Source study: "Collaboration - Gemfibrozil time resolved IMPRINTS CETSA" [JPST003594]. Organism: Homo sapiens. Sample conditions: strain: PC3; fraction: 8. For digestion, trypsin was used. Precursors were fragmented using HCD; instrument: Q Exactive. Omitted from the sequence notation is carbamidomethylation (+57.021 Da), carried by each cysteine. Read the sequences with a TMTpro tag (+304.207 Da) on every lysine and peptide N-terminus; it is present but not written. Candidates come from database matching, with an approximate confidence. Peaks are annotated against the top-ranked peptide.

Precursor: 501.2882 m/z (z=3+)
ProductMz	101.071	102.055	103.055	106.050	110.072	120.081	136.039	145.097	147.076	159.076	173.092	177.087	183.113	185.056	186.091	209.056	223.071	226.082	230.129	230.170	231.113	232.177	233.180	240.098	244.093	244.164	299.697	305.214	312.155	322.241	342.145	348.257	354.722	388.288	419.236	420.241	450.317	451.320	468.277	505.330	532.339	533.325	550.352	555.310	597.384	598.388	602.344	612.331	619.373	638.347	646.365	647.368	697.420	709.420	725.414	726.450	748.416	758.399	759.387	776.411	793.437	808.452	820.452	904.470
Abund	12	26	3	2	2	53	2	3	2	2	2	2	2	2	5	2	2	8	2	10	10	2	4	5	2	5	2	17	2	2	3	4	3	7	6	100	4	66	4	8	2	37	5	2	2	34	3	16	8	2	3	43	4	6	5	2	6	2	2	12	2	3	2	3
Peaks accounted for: 420.241 is b1 | 451.320 is y1 | 120.081 is imm F | 647.368 is b3 | 533.325 is b2 | 598.388 is y2 | 102.055 is imm E | 305.214 is cleaved tag | 101.071 is imm Q | 776.411 is b4 | 619.373 is a3 | 226.082 is NE-H2O internal | 505.330 is a2 | 748.416 is a4 | 709.420 is y3-NH3 | 904.470 is b5 | 244.093 is NE internal | 726.450 is y3 | 759.387 is b4-NH3 | 758.399 is b4-H2O | 299.697 is y2++
Interpretation: DLNEQFK (99%)
Elemental formula: C55[13C]14H110N12[15N]4O20 | Mass error: -0.4 ppm | Bonds covered: 6 of 6 | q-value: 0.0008 | From protein: Cullin-1 (CUL1, Q13616) | Residues: 516-522 | Observed mass: 1500.843 Da | Order taken from the database: none